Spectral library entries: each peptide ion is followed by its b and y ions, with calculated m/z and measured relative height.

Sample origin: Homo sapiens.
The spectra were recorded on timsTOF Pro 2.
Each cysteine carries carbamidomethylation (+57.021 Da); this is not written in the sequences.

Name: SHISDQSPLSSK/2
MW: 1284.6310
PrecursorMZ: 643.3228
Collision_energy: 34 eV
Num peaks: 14
225.098 419 b_2
321.177 765 y_3
338.182 555 b_3
531.314 691 y_5
540.241 506 b_5
618.346 259 y_6
746.404 777 y_7
755.332 801 b_7
852.385 691 b_8
861.431 913 y_8
948.463 691 y_9
965.469 839 b_9
1061.547 284 y_10
1139.533 999 b_11

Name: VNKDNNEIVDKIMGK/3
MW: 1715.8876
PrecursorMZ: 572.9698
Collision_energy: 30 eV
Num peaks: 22
214.119 496 b_2
335.175 955 y_3
343.167 940 b_6++
407.688 910 b_7++
448.259 459 y_4
452.270 659 y_8++
576.354 762 y_5
630.834 518 y_11++
685.326 229 b_6
688.348 474 y_12++
691.381 429 y_6
752.395 770 y_13++
757.388 733 b_13++
785.898 688 b_14++
790.449 955 y_7
809.417 821 y_14++
814.369 999 b_7
903.533 370 y_8
927.453 503 b_8
1032.576 229 y_9
1375.689 252 y_12
1382.727 584 b_12

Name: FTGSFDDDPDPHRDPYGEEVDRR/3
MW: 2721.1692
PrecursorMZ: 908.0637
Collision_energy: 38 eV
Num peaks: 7
560.773 999 y_9++
655.272 369 b_6
770.299 411 b_7
813.393 403 y_13++
885.326 504 b_8
919.432 839 y_15++
1331.517 395 b_12

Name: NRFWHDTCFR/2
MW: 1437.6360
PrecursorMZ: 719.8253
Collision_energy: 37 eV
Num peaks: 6
583.266 826 y_4
698.293 749 y_5
741.358 999 b_5
835.352 403 y_6
856.385 960 b_6
1168.499 596 y_8

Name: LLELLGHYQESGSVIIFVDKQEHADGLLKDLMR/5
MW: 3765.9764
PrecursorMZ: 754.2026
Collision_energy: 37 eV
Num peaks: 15
356.218 555 b_3
419.243 496 y_3
469.302 340 b_4
662.365 620 y_5
714.362 294 b_13++
763.393 659 y_13++
763.896 999 b_14++
775.449 268 y_6
776.466 450 b_7
820.438 496 b_15++
945.555 379 y_8
1008.023 490 y_17++
1121.107 483 y_19++
1121.609 464 b_20++
1196.631 516 b_10

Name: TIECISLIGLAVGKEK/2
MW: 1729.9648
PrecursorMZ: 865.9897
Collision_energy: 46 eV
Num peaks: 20
215.139 543 b_2
344.182 431 b_3
461.272 543 y_4
504.212 774 b_4
560.340 412 y_5
617.296 150 b_5
631.377 287 y_6
704.328 231 b_6
744.461 319 y_7
801.483 999 y_8
817.412 306 b_7
914.567 281 y_9
930.496 137 b_8
987.518 524 b_9
1027.651 830 y_10
1114.683 880 y_11
1171.639 337 b_11
1227.767 624 y_12
1387.798 281 y_13
1516.840 56 y_14